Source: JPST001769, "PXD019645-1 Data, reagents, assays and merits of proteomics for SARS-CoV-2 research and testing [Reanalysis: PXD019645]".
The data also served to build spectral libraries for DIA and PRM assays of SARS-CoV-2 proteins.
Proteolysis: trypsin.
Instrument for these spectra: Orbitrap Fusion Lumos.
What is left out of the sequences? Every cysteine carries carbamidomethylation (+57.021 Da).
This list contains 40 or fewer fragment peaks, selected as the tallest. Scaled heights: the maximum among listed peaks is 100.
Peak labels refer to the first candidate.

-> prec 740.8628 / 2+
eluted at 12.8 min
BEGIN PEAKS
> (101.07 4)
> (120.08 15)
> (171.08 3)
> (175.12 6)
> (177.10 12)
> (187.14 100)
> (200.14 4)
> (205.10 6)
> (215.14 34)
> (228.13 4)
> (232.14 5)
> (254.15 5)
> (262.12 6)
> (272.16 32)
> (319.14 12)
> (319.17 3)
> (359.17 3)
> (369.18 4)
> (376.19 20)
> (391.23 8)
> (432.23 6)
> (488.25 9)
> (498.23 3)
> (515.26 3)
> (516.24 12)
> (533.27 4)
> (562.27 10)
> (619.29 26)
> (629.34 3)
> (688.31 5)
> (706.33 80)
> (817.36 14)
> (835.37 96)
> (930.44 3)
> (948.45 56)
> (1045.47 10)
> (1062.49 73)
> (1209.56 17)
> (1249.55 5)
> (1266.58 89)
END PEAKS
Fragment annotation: 175.12 [y1 +R] | 232.14 [y2 +G] | 319.17 [y3 +S] | 376.19 [y4 +G] | 562.27 [y5 +W] | 619.29 [y6 +G] | 706.33 [y7 +S] | 835.37 [y8 +E] | 948.45 [y9 +L] | 1062.49 [y10 +N] | 1209.56 [y11 +F] | 1266.58 [y12 +G] | 215.14 [b2 +TL] | 272.16 [b3 +G] | 533.27 [b5 +FN] | 359.17 [y4-NH3] | 817.36 [y8-H2O] | 930.44 [y9-H2O] | 1045.47 [y10-NH3] | 1249.55 [y12-NH3] | 254.15 [b3-H2O] | 515.26 [b5-H2O] | 516.24 [b5-NH3] | 187.14 [a2] | 177.10 [int GF-CO] | 200.14 [int NL-CO] | 205.10 [int GF] | 228.13 [int NL] | 262.12 [int FN] | 319.14 [int GFN] | 432.23 [int LGFN] | 120.08 [F immonium]
What it could be: {"TLGFNLESGWGSGR": "99%"}
Mass error: +0.3 ppm
Matched intensity: 95%